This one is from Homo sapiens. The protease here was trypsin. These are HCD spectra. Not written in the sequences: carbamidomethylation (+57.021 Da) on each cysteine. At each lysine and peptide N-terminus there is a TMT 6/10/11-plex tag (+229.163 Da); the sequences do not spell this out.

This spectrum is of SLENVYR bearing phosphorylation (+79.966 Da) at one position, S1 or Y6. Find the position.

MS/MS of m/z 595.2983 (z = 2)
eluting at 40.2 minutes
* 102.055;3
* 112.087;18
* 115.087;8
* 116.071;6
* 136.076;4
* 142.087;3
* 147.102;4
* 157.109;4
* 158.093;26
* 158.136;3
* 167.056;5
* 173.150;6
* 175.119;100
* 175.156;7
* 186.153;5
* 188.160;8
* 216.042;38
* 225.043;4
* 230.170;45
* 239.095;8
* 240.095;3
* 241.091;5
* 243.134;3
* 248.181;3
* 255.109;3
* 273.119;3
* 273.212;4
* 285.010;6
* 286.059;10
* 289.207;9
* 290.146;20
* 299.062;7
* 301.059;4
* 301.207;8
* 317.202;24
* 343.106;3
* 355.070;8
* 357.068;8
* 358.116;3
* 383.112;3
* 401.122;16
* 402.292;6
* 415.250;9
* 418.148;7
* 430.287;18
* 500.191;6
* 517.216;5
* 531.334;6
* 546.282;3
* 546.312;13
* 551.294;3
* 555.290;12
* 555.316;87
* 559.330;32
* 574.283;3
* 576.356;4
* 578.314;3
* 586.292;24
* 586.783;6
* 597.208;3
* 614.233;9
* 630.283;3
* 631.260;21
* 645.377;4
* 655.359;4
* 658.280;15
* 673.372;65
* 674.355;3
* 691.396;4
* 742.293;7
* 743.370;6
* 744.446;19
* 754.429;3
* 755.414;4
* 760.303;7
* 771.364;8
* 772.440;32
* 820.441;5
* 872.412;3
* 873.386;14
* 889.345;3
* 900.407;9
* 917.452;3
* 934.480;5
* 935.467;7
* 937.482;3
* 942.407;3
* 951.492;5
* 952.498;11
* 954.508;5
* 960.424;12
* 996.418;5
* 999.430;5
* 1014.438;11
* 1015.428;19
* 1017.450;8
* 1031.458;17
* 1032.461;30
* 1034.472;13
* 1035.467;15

Y6 is the site: SLENVY[+79.9663]R. The fragment evidence, b3 at 559.330, b4 at 673.372 and b5 at 772.440, agrees with Y6 but not with S1.

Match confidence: 99%
Explained peaks:
102.06 imm(E)
112.09 imm(R-NH3)
136.08 imm(Y)
157.11 y1-H2O
158.09 y1-NH3
175.12 y1
216.04 imm(Y(ph))
230.17 intact tag
243.13 internal LE
289.21 a1
317.20 b1
343.11 internal VY[+79.9663]
401.12 y2-NH3
402.29 a2
418.15 y2
430.29 b2
500.19 y3-NH3
517.22 y3
531.33 a3
546.31 precursor-H3PO4(2+)
559.33 b3
586.29 precursor-H2O(2+)
586.78 precursor-NH3(2+)
614.23 y4-NH3
631.26 y4
645.38 a4
655.36 b4-H2O
673.37 b4
742.29 y5-H2O
744.45 a5
754.43 b5-H2O
755.41 b5-NH3
760.30 y5
772.44 b5
873.39 y6